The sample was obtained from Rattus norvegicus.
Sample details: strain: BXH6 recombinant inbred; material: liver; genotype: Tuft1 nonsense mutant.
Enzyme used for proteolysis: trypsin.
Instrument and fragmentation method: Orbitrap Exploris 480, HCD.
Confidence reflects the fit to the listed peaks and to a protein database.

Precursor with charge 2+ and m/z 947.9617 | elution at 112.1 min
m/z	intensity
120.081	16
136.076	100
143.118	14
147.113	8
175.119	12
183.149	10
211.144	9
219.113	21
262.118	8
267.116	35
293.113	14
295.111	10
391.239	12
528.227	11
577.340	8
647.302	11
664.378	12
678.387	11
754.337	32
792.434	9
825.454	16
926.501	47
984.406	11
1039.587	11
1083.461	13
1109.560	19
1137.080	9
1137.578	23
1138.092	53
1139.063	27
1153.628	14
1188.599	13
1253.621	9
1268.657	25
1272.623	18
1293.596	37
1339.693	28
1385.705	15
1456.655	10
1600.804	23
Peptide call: YMGGFADNITFTSVMLK 0.99
Mods: none
Chemical formula: C86H131N19O25S2
Precursor mass error: +4.4 ppm
Backbone bonds with an ion: 11 of 16
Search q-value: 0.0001
Annotation:
- 147.113: y1
- 391.239: y3
- 577.340: y5
- 678.387: y6
- 825.454: y7
- 926.501: y8
- 1039.587: y9
- 1153.628: y10
- 1268.657: y11
- 1339.693: y12
- 1600.804: y15
- 295.111: b2
- 267.116: a2
- 219.113: internal-FA
- 262.118: internal-GGF
- 120.081: immonium F
- 136.076: immonium Y